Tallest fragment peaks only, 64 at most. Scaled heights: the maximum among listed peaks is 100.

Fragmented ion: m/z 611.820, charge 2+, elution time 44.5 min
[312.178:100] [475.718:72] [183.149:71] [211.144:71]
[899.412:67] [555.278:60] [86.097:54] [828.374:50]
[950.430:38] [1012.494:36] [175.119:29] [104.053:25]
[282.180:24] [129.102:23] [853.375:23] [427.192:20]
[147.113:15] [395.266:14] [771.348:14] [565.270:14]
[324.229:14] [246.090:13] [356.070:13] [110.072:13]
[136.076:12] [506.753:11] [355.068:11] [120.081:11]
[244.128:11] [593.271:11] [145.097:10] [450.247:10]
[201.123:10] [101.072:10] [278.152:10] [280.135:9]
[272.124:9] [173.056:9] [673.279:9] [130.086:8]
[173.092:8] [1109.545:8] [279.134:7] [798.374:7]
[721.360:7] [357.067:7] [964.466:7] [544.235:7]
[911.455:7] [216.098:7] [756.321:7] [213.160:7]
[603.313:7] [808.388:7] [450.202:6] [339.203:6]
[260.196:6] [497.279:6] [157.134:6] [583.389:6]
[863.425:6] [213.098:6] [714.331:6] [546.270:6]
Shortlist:
#1 LPLAGGWTDHR (near certain)
PTMs: none
Elemental formula: C55H83N17O15
Calculated mass: 1221.6255 Da
Explained intensity: 55%
Bonds covered: 8 of 10
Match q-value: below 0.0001
From protein: Iron-sulfur cluster binding protein (Pden_2925, A1B665)
Residues: 439-449
Taxon: Paracoccus denitrificans
Neutral mass: 1221.625 Da
Peak identities:
175.119  y1
312.178  y2
714.331  y5
771.348  y6
828.374  y7
899.412  y8
1012.494  y9
506.753  y9^2
1109.545  y10
555.278  y10^2
211.144  b2
324.229  b3
395.266  b4
911.455  b9
546.270  y10-H2O^2
183.149  a2
282.180  int PLA
339.203  int PLAG
86.097  immonium L/I
110.072  immonium H

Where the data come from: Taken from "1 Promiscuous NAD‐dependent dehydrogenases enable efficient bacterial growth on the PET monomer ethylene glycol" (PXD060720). The origin of the sample is Paracoccus denitrificans SD1. Digestion of the proteins employed trypsin. Fragmentation by HCD; spectra measured on Orbitrap Exploris 480.